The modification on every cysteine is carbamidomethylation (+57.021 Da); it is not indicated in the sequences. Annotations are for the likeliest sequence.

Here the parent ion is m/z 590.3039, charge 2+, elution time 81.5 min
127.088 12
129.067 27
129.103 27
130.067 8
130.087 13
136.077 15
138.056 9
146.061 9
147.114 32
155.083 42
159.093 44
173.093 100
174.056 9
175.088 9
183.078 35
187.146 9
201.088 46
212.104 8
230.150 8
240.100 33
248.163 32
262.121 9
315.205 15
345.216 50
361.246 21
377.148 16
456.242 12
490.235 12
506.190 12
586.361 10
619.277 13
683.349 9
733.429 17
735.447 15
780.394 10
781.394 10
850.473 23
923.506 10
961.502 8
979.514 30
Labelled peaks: 147.114 = y1 +K, 248.163 = y2 +T, 361.246 = y3 +I, 735.447 = y6 +FNI, 850.473 = y7 +D, 979.514 = y8 +E, 201.088 = b2 +[+42.0106]-SA, 129.103 = y1-H2O, 130.087 = y1-NH3, 230.150 = y2-H2O, 961.502 = y8-H2O, 183.078 = b2-H2O, 173.093 = a2, 262.121 = FN internal, 377.148 = DFN internal, 490.235 = DFNI internal, 506.190 = EDFN internal
Candidate: [+42.0106]-SAEDFNIITK - leaning
Observed mass: 1178.593 Da

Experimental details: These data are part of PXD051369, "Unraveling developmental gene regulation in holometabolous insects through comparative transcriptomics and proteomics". The sample was obtained from Bombyx mori. Sample conditions: material: whole animal; time: egg, freshly laid (white); stage: egg. Proteins were digested with trypsin. Spectra were recorded on Orbitrap Exploris 480 using HCD fragmentation.